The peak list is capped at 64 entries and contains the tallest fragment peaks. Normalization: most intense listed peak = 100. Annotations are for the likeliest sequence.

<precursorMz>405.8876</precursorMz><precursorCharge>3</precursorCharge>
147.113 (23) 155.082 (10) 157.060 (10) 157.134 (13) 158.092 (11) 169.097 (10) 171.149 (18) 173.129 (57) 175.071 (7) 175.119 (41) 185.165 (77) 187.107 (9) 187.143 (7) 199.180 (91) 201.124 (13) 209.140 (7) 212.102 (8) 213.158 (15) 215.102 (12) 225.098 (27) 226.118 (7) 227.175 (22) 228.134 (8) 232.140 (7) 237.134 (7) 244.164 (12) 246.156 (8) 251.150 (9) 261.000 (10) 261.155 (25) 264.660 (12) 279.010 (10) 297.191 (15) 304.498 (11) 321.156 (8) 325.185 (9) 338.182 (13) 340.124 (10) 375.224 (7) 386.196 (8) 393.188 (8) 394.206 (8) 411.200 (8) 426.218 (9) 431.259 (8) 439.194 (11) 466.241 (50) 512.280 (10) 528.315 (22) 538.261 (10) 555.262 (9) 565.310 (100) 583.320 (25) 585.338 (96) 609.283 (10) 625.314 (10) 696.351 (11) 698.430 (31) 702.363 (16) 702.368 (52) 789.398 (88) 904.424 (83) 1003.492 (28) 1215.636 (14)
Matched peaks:
  158.092 y1-NH3
  175.119 y1
  185.165 a2
  187.107 int. VD-CO
  209.140 int. HV-CO
  213.158 b2
  215.102 int. VD
  225.098 int. SH
  228.134 int. VQ
  237.134 int. HV
  321.156 y2-NH3
  338.182 y2
  340.124 int. DSH
  386.196 y6-H2O^2
  439.194 int. VDSH
  466.241 y3
  565.310 y4
  702.368 y5
  789.398 y6
  904.424 y7
  1003.492 y8
Hits:
#1 LVVDSHVQYR (0.99)
Calculated mass: 1214.6408 Da
Error: +0.2 ppm
Protein: Pre-mRNA-processing-splicing factor 8 (PRPF8, Q6P2Q9)
Residues: 556-565
Measured neutral mass: 1214.641 Da
Order taken from the database: L1-V2

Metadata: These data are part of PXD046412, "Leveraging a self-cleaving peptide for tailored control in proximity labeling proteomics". The biological material was derived from Homo sapiens. The study tests a T2A self-cleaving peptide and a non-cleavable mutant as matched controls for TurboID proximity labeling, so that the protein of interest is present in both experimental and control setups. It is applied to find interactors of the glucocorticoid receptor and the SARS-CoV-2 nucleocapsid and NSP7 proteins in doxycycline-inducible human cells. Sample details: material: cells; extract: streptavidin pull-down of biotinylated proteins. Proteins were proteolysed with trypsin. Source instrument: Q Exactive HF. The peak lists were processed by MaxQuant, which moves fragments of known charge to their 1+ m/z.